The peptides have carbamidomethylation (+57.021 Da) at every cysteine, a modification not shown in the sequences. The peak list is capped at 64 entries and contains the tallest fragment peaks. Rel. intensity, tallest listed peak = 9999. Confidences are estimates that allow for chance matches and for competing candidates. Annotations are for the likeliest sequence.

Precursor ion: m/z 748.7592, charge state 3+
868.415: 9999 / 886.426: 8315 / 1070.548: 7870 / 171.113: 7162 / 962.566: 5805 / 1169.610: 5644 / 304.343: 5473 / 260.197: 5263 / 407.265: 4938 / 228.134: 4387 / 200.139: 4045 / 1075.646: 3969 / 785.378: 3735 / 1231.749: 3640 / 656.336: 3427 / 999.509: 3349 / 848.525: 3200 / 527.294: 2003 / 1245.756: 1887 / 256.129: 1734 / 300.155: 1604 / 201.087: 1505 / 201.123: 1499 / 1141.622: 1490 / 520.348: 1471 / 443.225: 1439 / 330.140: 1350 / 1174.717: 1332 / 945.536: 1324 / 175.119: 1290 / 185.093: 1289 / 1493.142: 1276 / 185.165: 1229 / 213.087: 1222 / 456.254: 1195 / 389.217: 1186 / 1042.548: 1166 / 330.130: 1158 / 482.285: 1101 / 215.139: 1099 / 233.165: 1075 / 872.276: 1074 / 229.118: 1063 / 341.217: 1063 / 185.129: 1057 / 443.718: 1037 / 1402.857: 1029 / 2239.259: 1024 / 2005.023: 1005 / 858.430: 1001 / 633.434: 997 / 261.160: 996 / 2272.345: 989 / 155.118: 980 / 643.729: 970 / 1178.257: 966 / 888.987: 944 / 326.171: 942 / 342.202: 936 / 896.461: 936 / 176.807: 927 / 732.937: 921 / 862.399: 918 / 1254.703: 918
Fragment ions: {"171.113": "internal AV", "185.129": "internal IA", "200.139": "internal LN-CO", "201.087": "internal EA", "201.123": "internal VE-CO", "215.139": "internal TI", "228.134": "internal LN", "229.118": "internal VE", "233.165": "internal LF-CO", "260.197": "y2", "261.160": "internal LF", "300.155": "internal AVE", "330.130": "internal EAE", "330.140": "internal NSQ", "407.265": "y3", "443.225": "internal LNSQ", "443.718": "b8 2+", "456.254": "b4", "520.348": "y4", "527.294": "b5", "633.434": "y5", "656.336": "b6", "785.378": "b7", "848.525": "y7", "858.430": "a8", "868.415": "b8-H2O", "886.426": "b8", "945.536": "y8-NH3", "962.566": "y8", "999.509": "b9", "1042.548": "a10", "1070.548": "b10", "1075.646": "y9", "1141.622": "a11", "1169.610": "b11", "1174.717": "y10", "1245.756": "y11"}
ID: RAVEAEETIAVLNSQLLFLK
Est. probability: 99%
Modifications: none
Chemical formula: C101H170N26O31
Calculated mass: 2243.2525 Da
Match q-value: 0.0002
Neutral mass: 2243.256 Da
Residues the ladder does not order: R1-E4, S14-Q15, L19-K20

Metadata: The protein sample was treated with trypsin for digestion. Which instrument? Q Exactive.